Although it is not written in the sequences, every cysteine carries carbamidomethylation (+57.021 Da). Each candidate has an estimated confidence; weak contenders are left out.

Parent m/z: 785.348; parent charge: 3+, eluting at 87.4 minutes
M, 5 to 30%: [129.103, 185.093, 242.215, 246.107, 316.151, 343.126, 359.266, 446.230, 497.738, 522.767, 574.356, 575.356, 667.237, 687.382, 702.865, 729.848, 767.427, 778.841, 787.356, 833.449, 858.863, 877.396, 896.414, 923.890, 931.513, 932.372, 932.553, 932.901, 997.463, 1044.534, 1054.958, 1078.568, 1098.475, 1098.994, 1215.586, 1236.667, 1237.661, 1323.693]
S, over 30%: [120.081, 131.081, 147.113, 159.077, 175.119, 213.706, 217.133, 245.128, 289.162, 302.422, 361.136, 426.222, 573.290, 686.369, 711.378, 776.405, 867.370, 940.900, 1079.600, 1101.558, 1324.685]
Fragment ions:
175.119,y1 +R
289.162,y2 +N
426.222,y3 +H
573.290,y4 +F
686.369,y5 +L
833.449,y6 +F
1044.534,y8 +PN
522.767,y8++
1101.558,y9 +G
1215.586,y10 +N
729.848,y12++ +NE
787.356,y13++ +D
867.370,y14++ +C
940.900,y15++ +F
997.463,y16++ +I
1054.958,y17++ +D
1098.475,y18++ +S
159.077,b2 +SA
246.107,b3 +S
361.136,b4 +D
778.841,y13-NH3++
858.863,y14-NH3++
343.126,b4-H2O
131.081,a2
316.151,internal SDI
120.081,imm F
Plausible peptides:
* SASDIFCDNENGPNFLFHNR [secure]
Chemical formula: C101H144N30O34S; Share of listed intensity explained: 53%; Protein: Cartilage acidic protein 1 (CRTAC1, Q9NQ79); Position in protein: 252-271; Organism: Homo sapiens; Neutral mass: 2353.022 Da

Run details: Species: Homo sapiens. Conditions of this sample: material: synovial fluid; clinical group: knee osteoarthritis. Enzymatic digestion was performed using trypsin. Spectra were acquired by HCD fragmentation; the instrument was Q Exactive HF-X.